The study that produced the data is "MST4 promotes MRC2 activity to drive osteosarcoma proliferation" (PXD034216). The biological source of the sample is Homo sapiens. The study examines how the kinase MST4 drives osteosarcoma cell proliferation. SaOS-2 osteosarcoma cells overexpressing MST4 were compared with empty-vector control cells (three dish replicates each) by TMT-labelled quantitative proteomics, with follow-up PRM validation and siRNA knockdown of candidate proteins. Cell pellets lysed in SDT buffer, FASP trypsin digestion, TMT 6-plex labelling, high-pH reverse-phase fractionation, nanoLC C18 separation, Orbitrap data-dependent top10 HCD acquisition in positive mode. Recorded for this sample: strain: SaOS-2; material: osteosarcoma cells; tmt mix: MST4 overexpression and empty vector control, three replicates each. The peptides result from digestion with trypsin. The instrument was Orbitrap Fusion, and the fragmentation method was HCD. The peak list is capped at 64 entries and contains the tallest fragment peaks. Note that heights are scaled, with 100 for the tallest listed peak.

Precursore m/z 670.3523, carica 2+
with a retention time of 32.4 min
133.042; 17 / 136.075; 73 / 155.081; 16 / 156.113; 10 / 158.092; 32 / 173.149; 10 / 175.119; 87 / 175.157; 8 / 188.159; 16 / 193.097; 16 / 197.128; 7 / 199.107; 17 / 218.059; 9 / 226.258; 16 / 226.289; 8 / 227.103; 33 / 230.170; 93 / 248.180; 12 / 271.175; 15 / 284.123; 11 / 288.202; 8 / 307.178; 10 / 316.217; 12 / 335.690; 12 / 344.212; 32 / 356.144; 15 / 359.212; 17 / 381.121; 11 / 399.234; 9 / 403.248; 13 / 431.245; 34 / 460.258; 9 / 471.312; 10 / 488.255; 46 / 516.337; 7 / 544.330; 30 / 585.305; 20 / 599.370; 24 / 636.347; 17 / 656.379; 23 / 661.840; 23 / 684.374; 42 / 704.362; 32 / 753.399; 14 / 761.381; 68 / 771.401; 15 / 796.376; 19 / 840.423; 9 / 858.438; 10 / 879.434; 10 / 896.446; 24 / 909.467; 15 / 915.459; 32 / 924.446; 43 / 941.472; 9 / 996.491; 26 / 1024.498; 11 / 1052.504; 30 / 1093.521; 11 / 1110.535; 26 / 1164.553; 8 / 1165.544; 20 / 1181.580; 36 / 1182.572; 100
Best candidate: (tmt)-NSLC(cam)GYQIR
Estimated confidence: 99%
Mods: a TMT 6/10/11-plex tag on the N-terminus and carbamidomethylation on C4
Formula: C54[13C]4H95N16[15N]O17S
Precursor mass error: -1.2 ppm
Intensity explained: 52%
Cleavages seen: 8 of 8
From protein: ATP-dependent RNA helicase DHX29 (DHX29, Q7Z478)
Species: Homo sapiens
Measured neutral mass: 1338.690 Da
Order not fixed by the main ion series: none
Peak labels: 133.04 = Imm-C(cam) | 136.08 = Imm-Y | 158.09 = y1-NH3 | 175.12 = y1 | 218.06 = int C(cam)G | 230.17 = intact tag | 271.18 = y2-NH3 | 288.20 = y2 | 316.22 = a1 | 344.21 = b1 | 381.12 = int C(cam)GY | 399.23 = y3-NH3 | 403.25 = a2 | 431.25 = b2 | 516.34 = a3 | 544.33 = b3 | 636.35 = y5 | 661.84 = precursor-NH3++ | 704.36 = b4 | 761.38 = b5 | 796.38 = y6 | 896.45 = a6 | 909.47 = y7 | 924.45 = b6 | 996.49 = y8 | 1052.50 = b7